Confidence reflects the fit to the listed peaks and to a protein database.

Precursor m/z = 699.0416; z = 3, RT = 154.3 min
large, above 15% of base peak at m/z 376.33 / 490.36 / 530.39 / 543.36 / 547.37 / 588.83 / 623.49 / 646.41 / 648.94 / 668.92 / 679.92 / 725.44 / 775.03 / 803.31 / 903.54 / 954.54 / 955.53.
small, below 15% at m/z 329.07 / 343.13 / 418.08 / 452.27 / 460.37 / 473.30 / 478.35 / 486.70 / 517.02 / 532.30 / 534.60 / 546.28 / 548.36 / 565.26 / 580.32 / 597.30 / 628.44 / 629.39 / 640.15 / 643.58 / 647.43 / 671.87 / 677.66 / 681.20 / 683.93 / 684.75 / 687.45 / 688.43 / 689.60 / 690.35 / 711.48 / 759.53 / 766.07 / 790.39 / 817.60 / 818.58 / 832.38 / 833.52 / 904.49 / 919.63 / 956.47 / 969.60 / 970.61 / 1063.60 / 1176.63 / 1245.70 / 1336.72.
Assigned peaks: y1 at 376.33, b6^2 at 452.27, y6^2 at 460.37, y2 or b2 at 490.36, y7^2 at 517.02, y3-NH3 at 530.39, b7^2 at 532.30, y3 or b3 at 547.37, b8^2 at 588.83, y8^2 at 597.30, y4-H2O at 628.44, y4-NH3 at 629.39, y4 at 646.41, y4 isotope at 647.43, b9^2 at 668.92, b10^2 at 725.44, y5 at 759.53, y11^2 or b11^2 at 775.03, b5 at 790.39, b12^2 or y12^2 at 803.31, b6 at 903.54, b6 isotope at 904.49, y6 at 919.63, b7 at 1063.60, b8 at 1176.63, b9 at 1336.72
Matches:
- [+229.1629]-M[+15.9949]LGNEIC[+57.0215]LC[+57.0215]IVGNK[+229.1629] | 0.99
Modified residues: a TMT 6/10/11-plex tag on the N-terminus, oxidation on M1, carbamidomethylation on C7, carbamidomethylation on C9 and a TMT 6/10/11-plex tag on K14 | Formula: C83[13C]8H157N21[15N]2O26S3 | Precursor error: -0.6 ppm | Intensity explained: 58% | Backbone bonds with an ion: 7 of 13 | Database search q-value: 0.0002 | Protein's organism: Homo sapiens | Observed mass: 2094.103 Da | Residues the ladder does not order: M1-E5, V11-N13

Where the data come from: The specimen is from Homo sapiens. Sample conditions: run type: fraction series; strain: Jurkat; material: cells; health: T-cell acute lymphoblastic leukemia cell line; time: 4 hours; tmt channels: vehicle (DMSO) x3, ALV1 1 µM, ALV2 1 µM; fraction: 22. Protease for the digest: trypsin. Spectra were recorded on Orbitrap Fusion Lumos using CID fragmentation. Fragment m/z values are accurate only to about 0.5.